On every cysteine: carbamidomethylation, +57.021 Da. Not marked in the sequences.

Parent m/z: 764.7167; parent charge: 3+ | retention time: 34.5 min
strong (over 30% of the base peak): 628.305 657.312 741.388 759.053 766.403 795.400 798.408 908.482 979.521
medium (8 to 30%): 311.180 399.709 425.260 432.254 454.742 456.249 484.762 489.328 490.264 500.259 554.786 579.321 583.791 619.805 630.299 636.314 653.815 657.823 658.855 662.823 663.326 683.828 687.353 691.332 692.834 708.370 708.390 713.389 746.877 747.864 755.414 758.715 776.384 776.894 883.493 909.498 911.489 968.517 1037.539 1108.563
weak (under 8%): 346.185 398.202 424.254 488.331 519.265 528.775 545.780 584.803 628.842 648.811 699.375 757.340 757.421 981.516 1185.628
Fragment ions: [(432.254, "y3 +KER"), (579.321, "y4 +F"), (708.370, "y5 +E"), (795.400, "y6 +S"), (398.202, "y6(2+)"), (908.482, "y7 +L"), (454.742, "y7(2+)"), (979.521, "y8 +A"), (490.264, "y8(2+)"), (1108.563, "y9 +E"), (554.786, "y9(2+)"), (662.823, "y11(2+) +SE"), (691.332, "y12(2+) +G"), (747.864, "y13(2+) +L"), (776.384, "y14(2+) +G"), (628.305, "b5"), (741.388, "b6 +L"), (798.408, "b7 +G"), (399.709, "b7(2+)"), (911.489, "b8 +L"), (456.249, "b8(2+)"), (968.517, "b9 +G"), (484.762, "b9(2+)"), (657.312, "b12(2+) +SEE"), (692.834, "b13(2+) +A"), (545.780, "y9-18(2+)"), (653.815, "y11-18(2+)"), (1037.539, "b10-18"), (519.265, "b10-18(2+)"), (583.791, "b11-18(2+)"), (648.811, "b12-17(2+)"), (683.828, "b13-18(2+)"), (713.389, "a6"), (883.493, "a8"), (758.715, "precursor-18(3+)"), (759.053, "precursor-17(3+)"), (663.326, "y11(2+) M+1")]
Best candidate: RDLNELGLGSEEALSEFKER
Estimated probability: 99%
Other contenders: none found
Modified residues: none
Calculated mass: 2291.1394 Da
Mass error: -4.8 ppm
Explained intensity: 76%
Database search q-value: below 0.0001
Residues whose order the peaks leave open: R1-E5, S10-E11, K18-R20

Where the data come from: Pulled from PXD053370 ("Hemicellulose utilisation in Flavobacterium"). Sampled organism(s): Flavobacterium sp. F52. Cultures harvested at mid-late growth, lysed by boiling in LDS buffer, single SDS-PAGE gel band excised, reduced/alkylated, trypsin digested; nanoLC-ESI-MS/MS on Orbitrap Fusion, 60 min gradient, 25 cm column; MaxQuant LFQ. Experimental condition: strain: DSM2064 (UW101); material: whole cells; medium: minimal A medium with xyloglucan. The protein sample was treated with trypsin for digestion. Instrument of acquisition: Orbitrap Fusion.